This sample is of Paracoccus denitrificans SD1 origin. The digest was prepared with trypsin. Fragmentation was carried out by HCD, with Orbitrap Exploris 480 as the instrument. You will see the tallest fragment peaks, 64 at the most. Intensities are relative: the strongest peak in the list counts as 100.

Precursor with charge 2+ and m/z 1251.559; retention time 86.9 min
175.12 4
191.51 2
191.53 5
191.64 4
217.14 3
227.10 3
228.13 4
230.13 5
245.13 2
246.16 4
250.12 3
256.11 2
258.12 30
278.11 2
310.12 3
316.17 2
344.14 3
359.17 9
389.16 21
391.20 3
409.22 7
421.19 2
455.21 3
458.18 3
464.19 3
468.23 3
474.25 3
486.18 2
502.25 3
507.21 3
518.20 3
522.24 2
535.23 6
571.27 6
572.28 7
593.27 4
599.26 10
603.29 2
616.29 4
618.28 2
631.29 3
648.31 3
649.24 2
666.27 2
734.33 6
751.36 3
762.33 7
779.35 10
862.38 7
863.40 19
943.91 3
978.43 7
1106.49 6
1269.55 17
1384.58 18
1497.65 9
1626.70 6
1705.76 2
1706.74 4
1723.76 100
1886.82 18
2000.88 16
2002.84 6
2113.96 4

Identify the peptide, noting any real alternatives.
WAMLNYPEIDYQDQYYYAR
Confidence in the match: high

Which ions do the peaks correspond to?
- 175.12: y1
- 246.16: y2
- 409.22: y3
- 572.28: y4
- 863.40: y6
- 978.43: y7
- 1106.49: y8
- 1269.55: y9
- 1384.58: y10
- 1497.65: y11
- 1626.70: y12
- 1723.76: y13
- 862.38: y13++
- 1886.82: y14
- 943.91: y14++
- 2113.96: y16
- 258.12: b2
- 389.16: b3
- 502.25: b4
- 616.29: b5
- 779.35: b6
- 1705.76: y13-H2O
- 1706.74: y13-NH3
- 599.26: b5-NH3
- 762.33: b6-NH3
- 230.13: a2
- 474.25: a4
- 751.36: a6
- 217.14: int ML-CO
- 227.10: int PE
- 228.13: int LN
- 245.13: int ML
- 250.12: int NY-CO
- 278.11: int NY
- 316.17: int AML
- 359.17: int MLN
- 391.20: int LNY
- 455.21: int PEID
- 618.28: int PEIDY

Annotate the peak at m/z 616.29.
m/z 616.29: b5, the first 5 residues (WAMLN), charge 1+.

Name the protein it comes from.
Iron-regulated ABC transporter membrane component SufB (Pden_3964, A1B936), residues 83 to 101.

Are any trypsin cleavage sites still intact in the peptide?
None.